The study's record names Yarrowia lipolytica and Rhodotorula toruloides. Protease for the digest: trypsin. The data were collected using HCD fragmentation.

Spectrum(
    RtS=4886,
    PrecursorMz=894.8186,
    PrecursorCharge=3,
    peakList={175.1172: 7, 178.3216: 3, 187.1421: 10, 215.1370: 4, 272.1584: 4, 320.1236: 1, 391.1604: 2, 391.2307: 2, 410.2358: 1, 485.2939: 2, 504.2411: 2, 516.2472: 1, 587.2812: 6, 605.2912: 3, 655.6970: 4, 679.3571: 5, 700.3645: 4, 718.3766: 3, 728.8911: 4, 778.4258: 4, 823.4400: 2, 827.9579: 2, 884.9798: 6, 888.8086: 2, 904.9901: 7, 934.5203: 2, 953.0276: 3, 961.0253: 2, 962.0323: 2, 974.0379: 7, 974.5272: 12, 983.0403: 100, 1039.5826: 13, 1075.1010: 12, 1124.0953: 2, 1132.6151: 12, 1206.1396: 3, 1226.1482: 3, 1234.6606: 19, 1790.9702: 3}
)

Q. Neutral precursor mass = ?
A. 2681.434 Da, calculated as (m/z − 1.00728) × 3.

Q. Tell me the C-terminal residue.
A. R (arginine).

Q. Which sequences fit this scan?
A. {"TLGFDALPVNVVVPQTFNERPGRR": "99%"}

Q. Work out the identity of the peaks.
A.
- 175.1172: y1
- 485.2939: y4
- 679.3571: y11++
- 728.8911: y12++
- 778.4258: y13++
- 827.9579: y14++
- 884.9798: y15++
- 934.5203: y16++
- 983.0403: y17++
- 1039.5826: y18++
- 1075.1010: y19++
- 1206.1396: y21++
- 1234.6606: y22++
- 823.4400: y22+++
- 215.1370: b2
- 272.1584: b3
- 605.2912: b6
- 718.3766: b7
- 974.0379: y17-H2O++
- 974.5272: y17-NH3++
- 1124.0953: y20-NH3++
- 1226.1482: y22-NH3++
- 516.2472: b5-H2O
- 587.2812: b6-H2O
- 700.3645: b7-H2O
- 187.1421: a2
- 888.8086: parent-H2O+++
- 320.1236: int. GFD
- 391.1604: int. FNE
- 410.2358: int. PVNV